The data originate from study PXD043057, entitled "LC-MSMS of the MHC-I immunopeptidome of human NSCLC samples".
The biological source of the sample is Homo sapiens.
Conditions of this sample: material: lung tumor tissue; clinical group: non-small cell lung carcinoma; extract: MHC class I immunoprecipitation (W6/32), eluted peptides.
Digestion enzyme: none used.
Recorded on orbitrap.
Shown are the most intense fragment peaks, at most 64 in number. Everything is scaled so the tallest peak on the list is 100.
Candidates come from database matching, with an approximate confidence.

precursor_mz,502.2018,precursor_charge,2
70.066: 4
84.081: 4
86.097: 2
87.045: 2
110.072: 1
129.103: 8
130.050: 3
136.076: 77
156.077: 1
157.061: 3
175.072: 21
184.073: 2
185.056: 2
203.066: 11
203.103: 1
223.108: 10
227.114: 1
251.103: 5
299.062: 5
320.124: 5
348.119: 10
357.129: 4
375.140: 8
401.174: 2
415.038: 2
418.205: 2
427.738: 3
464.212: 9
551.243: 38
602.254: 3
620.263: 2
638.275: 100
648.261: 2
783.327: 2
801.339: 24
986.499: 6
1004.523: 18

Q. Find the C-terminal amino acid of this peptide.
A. Aspartate (D)

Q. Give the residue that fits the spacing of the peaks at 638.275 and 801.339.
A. A residue mass of 163.063, that of tyrosine (Y), matches the observed gap of 163.064.

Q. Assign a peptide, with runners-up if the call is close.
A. DSYSSSRSD
Confidence in the match: high

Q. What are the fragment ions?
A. {"y4": 464.212, "y5": 551.243, "y6": 638.275, "y7": 801.339, "y7(2+)": 401.174, "b2": 203.066, "b7": 783.327, "y6-18": 620.263, "b2-18": 185.056, "b3-18": 348.119, "a2": 175.072, "internal SY-28": 223.108, "internal SY": 251.103, "internal SSSR": 418.205, "immonium Y": 136.076}